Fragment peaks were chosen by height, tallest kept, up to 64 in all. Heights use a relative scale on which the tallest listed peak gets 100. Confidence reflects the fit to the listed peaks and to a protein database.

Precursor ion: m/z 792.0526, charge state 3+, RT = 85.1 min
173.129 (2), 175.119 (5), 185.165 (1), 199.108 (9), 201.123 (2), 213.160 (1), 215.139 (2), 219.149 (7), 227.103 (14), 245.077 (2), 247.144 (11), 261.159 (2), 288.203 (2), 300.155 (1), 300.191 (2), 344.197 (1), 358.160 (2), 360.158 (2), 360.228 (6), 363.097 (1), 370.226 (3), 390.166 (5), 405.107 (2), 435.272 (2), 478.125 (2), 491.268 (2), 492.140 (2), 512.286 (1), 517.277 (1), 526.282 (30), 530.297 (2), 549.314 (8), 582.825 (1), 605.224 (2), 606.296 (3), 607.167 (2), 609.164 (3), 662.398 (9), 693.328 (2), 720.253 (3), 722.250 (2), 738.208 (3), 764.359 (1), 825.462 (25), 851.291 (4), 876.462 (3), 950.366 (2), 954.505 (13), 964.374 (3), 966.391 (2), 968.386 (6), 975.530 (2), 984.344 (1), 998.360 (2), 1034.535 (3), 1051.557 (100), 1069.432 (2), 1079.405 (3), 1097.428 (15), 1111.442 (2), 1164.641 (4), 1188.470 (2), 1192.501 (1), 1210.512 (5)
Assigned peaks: 175.119: y1+, 288.203: y2+, 435.272: y3+, 549.314: y4+, 662.398: y5+, 825.462: y6+, 954.505: y7+, 1051.557: y8+, 526.282: y8++, 1164.641: y9+, 582.825: y9++, 247.144: b2+, 360.228: b3+, 968.386: b8+, 1097.428: b9+, 1210.512: b10+, 1034.535: y8-NH3+, 517.277: y8-H2O++, 950.366: b8-H2O+, 1192.501: b10-H2O+, 219.149: a2+, 1069.432: a9+, 199.108: int PE-CO, 227.103: int PE, 261.159: int FI, 390.166: int PEY, 764.359: int PEYLNF
Best candidate: VFIM(ox)DNCEELIPEYLNFIR [99%]
Calculated monoisotopic mass: 2373.1385 Da
Precursor mass error: -1.1 ppm
Bonds covered: 13 of 18
Residues the ladder does not order: V1-F2, M4-E8

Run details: The sample was digested using trypsin. Fragmentation by HCD; spectra measured on Q Exactive HF.